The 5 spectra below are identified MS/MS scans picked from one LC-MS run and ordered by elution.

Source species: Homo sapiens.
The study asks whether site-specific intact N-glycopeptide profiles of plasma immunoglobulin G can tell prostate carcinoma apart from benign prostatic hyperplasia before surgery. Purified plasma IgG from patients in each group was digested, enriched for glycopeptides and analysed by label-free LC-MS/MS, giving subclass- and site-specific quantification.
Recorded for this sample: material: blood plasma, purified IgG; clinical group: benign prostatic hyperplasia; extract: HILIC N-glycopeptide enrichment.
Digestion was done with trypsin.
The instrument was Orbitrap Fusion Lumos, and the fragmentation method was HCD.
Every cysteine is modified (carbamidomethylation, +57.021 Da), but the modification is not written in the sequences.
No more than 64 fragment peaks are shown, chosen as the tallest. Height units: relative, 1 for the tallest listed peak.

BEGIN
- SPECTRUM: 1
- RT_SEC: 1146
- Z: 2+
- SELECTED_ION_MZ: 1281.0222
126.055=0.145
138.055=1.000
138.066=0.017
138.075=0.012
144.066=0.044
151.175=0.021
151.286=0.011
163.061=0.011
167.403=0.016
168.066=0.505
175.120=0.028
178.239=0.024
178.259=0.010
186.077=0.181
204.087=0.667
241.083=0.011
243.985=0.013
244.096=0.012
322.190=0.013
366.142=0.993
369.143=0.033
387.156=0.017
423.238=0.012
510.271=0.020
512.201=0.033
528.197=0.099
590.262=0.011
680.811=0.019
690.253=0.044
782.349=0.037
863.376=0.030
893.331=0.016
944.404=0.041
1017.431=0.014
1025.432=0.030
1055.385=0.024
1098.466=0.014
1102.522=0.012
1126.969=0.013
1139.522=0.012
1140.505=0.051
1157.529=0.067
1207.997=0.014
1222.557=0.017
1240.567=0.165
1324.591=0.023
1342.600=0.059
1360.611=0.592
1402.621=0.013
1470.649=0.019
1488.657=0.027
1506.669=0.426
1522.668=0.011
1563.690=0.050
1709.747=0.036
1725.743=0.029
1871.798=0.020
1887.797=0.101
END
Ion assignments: 175.120 [y1]; 322.190 [y2]; 423.238 [y3]; 510.271 [y4]; 387.156 [b3]; 241.083 [b2-18]; 369.143 [b3-18]; 138.055 [ox HexNAc fragment]; 144.066 [ox HexNAc fragment]; 168.066 [ox HexNAc-2H2O]; 186.077 [ox HexNAc-H2O]; 204.087 [ox HexNAc]; 366.142 [ox HexHexNAc]; 512.201 [ox HexHexNAcFuc]; 528.197 [ox Hex2HexNAc]; 680.811 [Y1^2+]; 782.349 [Y2^2+]; 863.376 [Y3^2+]; 944.404 [Y4^2+]; 1025.432 [Y5^2+]; 1157.529 [Y0]; 1360.611 [Y1]; 1506.669 [Y1+Fuc]; 1563.690 [Y2]; 1709.747 [Y2+Fuc]; 1725.743 [Y3]; 1887.797 [Y4]
Rank 1: EEQFN(HexNAc3Hex4Fuc1)STFR
Estimated confidence: 90%

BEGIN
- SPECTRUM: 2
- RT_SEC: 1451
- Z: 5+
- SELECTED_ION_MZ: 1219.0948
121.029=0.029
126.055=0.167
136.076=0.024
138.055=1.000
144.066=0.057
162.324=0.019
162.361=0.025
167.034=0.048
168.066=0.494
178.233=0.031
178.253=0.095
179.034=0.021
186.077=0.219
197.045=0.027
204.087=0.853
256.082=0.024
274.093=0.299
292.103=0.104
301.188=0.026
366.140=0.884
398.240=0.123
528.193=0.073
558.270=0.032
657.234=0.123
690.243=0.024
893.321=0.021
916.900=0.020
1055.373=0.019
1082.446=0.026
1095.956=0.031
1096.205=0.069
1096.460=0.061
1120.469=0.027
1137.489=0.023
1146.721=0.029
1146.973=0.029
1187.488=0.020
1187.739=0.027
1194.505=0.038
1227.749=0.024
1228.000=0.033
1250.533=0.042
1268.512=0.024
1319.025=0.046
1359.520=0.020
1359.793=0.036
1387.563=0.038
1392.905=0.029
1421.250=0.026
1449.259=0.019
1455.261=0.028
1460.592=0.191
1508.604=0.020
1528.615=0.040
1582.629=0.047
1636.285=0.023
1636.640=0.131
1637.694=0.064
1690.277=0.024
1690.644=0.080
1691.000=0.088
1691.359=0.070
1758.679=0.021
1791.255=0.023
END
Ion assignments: 301.188 [y3]; 398.240 [y4]; 558.270 [y5]; 1120.469 [y10]; 1508.604 [y13]; 916.900 [y16^2+]; 1137.489 [y20^2+]; 1250.533 [y22^2+]; 1791.255 [y31^2+]; 1194.505 [y31^3+]; 1637.694 [b28^2+]; 138.055 [ox HexNAc fragment]; 144.066 [ox HexNAc fragment]; 168.066 [ox HexNAc-2H2O]; 186.077 [ox HexNAc-H2O]; 204.087 [ox HexNAc]; 274.093 [ox NeuAc-H2O]; 292.103 [ox NeuAc]; 366.140 [ox HexHexNAc]; 528.193 [ox Hex2HexNAc]; 657.234 [ox HexHexNAcNeuAc]; 1392.905 [Y0^3+]; 1460.592 [Y1^3+]; 136.076 [immonium Y]
Rank 1: YN(HexNAc4Hex5NeuAc1)SCAPACQVTCQHPEPLACPVQCVEGCHAHCPPGK as its M+1 isotope
Estimated confidence: 90%

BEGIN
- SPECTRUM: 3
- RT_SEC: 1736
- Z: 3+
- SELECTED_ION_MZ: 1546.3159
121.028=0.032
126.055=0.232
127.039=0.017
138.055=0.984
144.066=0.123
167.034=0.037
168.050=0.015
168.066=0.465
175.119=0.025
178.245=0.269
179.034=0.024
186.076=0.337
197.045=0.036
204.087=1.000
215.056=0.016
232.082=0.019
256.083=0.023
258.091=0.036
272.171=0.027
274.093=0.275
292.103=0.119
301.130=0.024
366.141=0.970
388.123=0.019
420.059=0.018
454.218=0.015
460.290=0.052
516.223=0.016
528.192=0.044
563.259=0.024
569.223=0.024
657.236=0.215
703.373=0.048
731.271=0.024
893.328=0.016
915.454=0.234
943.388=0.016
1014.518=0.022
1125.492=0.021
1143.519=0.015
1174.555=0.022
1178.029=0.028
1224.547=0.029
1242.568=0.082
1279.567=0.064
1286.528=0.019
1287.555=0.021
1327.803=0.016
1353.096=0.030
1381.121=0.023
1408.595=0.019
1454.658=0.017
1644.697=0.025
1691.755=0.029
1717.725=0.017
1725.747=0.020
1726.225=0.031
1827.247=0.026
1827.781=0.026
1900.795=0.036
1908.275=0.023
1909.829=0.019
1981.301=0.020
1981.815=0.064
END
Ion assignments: 175.119 [y1]; 460.290 [y4]; 703.373 [y6]; 915.454 [y8]; 1014.518 [y9]; 1174.555 [y10]; 138.055 [ox HexNAc fragment]; 144.066 [ox HexNAc fragment]; 168.066 [ox HexNAc-2H2O]; 186.076 [ox HexNAc-H2O]; 204.087 [ox HexNAc]; 366.141 [ox HexHexNAc]; 528.192 [ox Hex2HexNAc]; 1178.029 [Y0^2+]; 1279.567 [Y1^2+]; 1381.121 [Y2^2+]
Rank 1: GLTFQQNASSM(ox)CVPDQDTAIR, glycosylated (about 2280 Da of glycan, composition uncertain), taking the precursor as the M+2 isotope peak
Estimated confidence: 90%

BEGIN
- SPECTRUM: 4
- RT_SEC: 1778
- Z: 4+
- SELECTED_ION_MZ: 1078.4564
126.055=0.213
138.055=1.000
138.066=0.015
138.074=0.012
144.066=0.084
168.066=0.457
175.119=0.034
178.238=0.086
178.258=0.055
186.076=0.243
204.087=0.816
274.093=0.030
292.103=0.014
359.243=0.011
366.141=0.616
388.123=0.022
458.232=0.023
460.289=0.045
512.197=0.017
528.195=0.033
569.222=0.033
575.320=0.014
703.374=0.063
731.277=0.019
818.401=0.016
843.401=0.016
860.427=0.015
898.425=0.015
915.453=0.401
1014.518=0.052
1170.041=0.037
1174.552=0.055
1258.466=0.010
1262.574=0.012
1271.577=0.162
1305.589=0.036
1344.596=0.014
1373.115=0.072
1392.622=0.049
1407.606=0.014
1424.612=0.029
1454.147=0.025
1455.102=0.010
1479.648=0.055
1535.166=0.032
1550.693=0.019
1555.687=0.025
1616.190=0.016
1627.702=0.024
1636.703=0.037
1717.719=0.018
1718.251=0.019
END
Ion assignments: 175.119 [y1]; 359.243 [y3]; 460.289 [y4]; 575.320 [y5]; 703.374 [y6]; 818.401 [y7]; 915.453 [y8]; 458.232 [y8^2+]; 1014.518 [y9]; 1174.552 [y10]; 1305.589 [y11]; 1392.622 [y12]; 1479.648 [y13]; 1550.693 [y14]; 860.427 [b8]; 1424.612 [b13]; 1636.703 [b15]; 898.425 [y8-17]; 843.401 [b8-17]; 1407.606 [b13-17]; 138.055 [ox HexNAc fragment]; 144.066 [ox HexNAc fragment]; 168.066 [ox HexNAc-2H2O]; 186.076 [ox HexNAc-H2O]; 204.087 [ox HexNAc]; 366.141 [ox HexHexNAc]; 512.197 [ox HexHexNAcFuc]; 528.195 [ox Hex2HexNAc]; 1170.041 [Y0^2+]; 1271.577 [Y1^2+]; 1344.596 [Y1+Fuc^2+]; 1373.115 [Y2^2+]; 1454.147 [Y3^2+]; 1535.166 [Y4^2+]; 1616.190 [Y5^2+]
Rank 1: GLTFQQNASSMCVPDQDTAIR, glycosylated (about 1972 Da of glycan, composition uncertain)
Estimated confidence: 90%

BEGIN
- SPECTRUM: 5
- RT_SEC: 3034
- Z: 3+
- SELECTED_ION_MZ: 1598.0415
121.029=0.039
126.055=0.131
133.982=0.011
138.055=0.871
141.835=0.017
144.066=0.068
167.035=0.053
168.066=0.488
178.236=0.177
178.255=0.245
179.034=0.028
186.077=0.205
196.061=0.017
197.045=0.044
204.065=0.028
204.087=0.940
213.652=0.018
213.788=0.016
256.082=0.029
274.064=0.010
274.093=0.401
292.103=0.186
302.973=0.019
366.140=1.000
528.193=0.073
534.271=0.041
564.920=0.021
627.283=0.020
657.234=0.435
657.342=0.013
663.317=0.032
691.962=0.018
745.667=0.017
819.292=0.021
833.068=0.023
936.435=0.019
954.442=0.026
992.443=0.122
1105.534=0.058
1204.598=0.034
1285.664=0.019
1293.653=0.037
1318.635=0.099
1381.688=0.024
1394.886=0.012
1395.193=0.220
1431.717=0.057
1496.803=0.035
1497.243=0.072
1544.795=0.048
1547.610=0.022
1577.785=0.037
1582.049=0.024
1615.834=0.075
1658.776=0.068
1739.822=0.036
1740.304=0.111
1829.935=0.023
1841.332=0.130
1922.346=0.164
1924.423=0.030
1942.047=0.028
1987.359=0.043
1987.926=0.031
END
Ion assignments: 534.271 [y4]; 663.317 [y5]; 992.443 [y8]; 1105.534 [y9]; 1204.598 [y10]; 1318.635 [y11]; 1431.717 [y12]; 1544.795 [y13]; 1615.834 [y14]; 1942.047 [y17]; 627.283 [b7-18]; 954.442 [b10-17]; 138.055 [ox HexNAc fragment]; 144.066 [ox HexNAc fragment]; 168.066 [ox HexNAc-2H2O]; 186.077 [ox HexNAc-H2O]; 204.087 [ox HexNAc]; 274.093 [ox NeuAc-H2O]; 292.103 [ox NeuAc]; 366.140 [ox HexHexNAc]; 528.193 [ox Hex2HexNAc]; 657.234 [ox HexHexNAcNeuAc]; 1293.653 [Y0^2+]; 1395.193 [Y1^2+]; 1577.785 [Y3^2+]; 1658.776 [Y4^2+]; 1739.822 [Y5^2+]
Rank 1: GTGN(HexNAc4Hex5NeuAc2)DTVLNVALLNVISNQECNIK as its M+1 isotope
Estimated confidence: 90%